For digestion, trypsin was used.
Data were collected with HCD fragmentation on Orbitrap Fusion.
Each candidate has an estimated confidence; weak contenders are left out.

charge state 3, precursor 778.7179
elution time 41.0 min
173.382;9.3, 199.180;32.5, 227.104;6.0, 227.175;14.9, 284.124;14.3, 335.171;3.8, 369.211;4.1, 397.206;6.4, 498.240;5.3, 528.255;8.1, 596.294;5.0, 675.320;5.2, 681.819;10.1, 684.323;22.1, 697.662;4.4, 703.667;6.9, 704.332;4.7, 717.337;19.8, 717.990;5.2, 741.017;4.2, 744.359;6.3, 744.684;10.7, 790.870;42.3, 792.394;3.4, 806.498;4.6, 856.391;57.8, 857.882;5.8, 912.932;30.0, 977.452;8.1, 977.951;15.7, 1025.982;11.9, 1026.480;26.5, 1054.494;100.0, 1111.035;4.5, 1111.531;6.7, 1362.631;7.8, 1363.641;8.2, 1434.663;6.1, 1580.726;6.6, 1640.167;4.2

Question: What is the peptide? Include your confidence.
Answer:
  LLGPQ[+0.9840]LMFAGGGHPTTAWYGMK (0.99)

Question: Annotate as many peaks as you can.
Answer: y9 1054.494 | y7 856.391 | y15++ 790.870 | a2 199.180 | y17++ 912.932 | y19++ iso1 1026.480 | y5 684.323 | y14++ 717.337 | y18++ iso1 977.951 | b2 227.175 | int GPQ[+0.9840] 284.124 | y19++ 1025.982 | y13++ 681.819 | y13 iso1 1363.641 | y18++ 977.452 | y13 1362.631 | y21++ iso1 1111.531 | y15 1580.726 | int LGPQ[+0.9840] 397.206 | int PQ[+0.9840] 227.104 | y4 498.240 | y10++ 596.294 | y21++ 1111.035 | y3 335.171

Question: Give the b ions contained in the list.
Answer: b2.

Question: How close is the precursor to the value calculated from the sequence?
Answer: Calculated m/z: 778.7185; error: -0.8 ppm.